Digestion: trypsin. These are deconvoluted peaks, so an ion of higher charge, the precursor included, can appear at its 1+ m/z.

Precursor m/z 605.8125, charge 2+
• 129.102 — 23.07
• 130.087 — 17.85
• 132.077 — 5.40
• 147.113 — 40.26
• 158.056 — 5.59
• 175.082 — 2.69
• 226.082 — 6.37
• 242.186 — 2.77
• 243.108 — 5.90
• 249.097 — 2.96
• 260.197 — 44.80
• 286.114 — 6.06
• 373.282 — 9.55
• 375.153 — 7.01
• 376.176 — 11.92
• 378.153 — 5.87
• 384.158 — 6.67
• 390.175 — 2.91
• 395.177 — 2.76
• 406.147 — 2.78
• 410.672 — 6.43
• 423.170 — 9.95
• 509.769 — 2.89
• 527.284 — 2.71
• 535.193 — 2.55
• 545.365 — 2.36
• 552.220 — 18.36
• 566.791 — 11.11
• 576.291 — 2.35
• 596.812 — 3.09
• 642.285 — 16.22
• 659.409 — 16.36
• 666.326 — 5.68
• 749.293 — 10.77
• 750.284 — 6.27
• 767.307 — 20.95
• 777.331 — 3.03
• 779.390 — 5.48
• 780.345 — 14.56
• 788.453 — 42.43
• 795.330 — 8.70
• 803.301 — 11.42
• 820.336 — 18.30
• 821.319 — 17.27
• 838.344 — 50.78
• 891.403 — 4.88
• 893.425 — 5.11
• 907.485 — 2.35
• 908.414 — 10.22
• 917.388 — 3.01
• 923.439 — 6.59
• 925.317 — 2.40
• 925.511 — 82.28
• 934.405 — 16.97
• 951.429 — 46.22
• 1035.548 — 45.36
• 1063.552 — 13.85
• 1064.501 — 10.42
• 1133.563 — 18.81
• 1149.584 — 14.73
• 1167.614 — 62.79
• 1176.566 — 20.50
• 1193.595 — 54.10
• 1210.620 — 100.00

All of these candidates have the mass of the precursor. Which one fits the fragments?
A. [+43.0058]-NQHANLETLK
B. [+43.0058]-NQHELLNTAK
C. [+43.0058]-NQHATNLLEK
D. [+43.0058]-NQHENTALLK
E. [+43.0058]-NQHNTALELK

D, peptide [+43.0058]-NQHENTALLK. The counts of b and y ions that match are 10 for A, 10 for B, 8 for C, 17 for D and 10 for E.

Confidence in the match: 85%
Fragment ions:
y1-H2O: 129.102
y1-NH3: 130.087
y1: 147.113
b1: 158.056
y2-H2O: 242.186
y2: 260.197
b2: 286.114
y3: 373.282
b6-H2O^2: 375.153
b6^2: 384.158
a3: 395.177
b3-NH3: 406.147
b7-H2O^2: 410.672
b3: 423.170
y9^2: 527.284
b4-NH3: 535.193
y5: 545.365
b4: 552.220
p-H2O^2: 596.812
y6: 659.409
b6-H2O: 749.293
b6-NH3: 750.284
b6: 767.307
y7: 788.453
b7-H2O: 820.336
b7-NH3: 821.319
b7: 838.344
a8: 923.439
y8: 925.511
b8-NH3: 934.405
b8: 951.429
y9-H2O: 1035.548
b9: 1064.501
p: 1210.620